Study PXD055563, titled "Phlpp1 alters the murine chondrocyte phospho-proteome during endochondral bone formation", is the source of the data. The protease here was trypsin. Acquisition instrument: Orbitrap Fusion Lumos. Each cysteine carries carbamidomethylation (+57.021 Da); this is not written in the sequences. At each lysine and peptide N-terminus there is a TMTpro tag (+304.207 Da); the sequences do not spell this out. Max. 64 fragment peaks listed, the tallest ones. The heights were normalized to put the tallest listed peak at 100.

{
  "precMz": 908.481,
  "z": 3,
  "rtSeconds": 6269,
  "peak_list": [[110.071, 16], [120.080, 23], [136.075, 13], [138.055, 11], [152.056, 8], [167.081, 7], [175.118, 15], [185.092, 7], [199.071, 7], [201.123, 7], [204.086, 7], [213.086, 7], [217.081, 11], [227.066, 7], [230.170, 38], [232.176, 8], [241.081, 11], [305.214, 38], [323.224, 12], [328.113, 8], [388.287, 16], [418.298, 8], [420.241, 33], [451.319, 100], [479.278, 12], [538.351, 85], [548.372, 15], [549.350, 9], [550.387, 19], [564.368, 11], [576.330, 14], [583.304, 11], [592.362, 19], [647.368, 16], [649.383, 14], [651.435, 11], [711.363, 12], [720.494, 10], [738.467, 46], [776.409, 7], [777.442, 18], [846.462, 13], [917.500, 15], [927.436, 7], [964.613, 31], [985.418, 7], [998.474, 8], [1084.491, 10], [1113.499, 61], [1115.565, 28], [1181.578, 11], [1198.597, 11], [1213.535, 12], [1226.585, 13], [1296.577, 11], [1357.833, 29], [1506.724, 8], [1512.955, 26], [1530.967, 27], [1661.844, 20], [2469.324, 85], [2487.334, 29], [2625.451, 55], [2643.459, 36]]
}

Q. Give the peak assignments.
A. 451.319 [y1], 550.387 [y2], 720.494 [y4], 964.613 [y6], 420.241 [b1], 583.304 [b2], 711.363 [b3], 927.436 [b5], 998.474 [b6], 1113.499 [b7], 1226.585 [b8], 1512.955 [y11-H3PO4], 1661.844 [b12-H3PO4], 1198.597 [a8], 120.080 [imm. F], 136.075 [imm. Y], 305.214 [cleaved tag]

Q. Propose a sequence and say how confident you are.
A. DYQSEADLPIRS(ph)PFGIVK - secure, 99%

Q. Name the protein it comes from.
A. Zinc finger protein 638 (Znf638, Q61464), residues 370 to 387 (not unique: other genes encoding it, 1).

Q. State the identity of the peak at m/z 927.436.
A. m/z 927.436 is b5: the first 5 residues (DYQSE), charge 1+.

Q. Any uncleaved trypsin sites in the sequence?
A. Uncut after R11; total 1.

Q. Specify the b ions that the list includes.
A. b1, b2, b3, b5, b6, b7 and b8.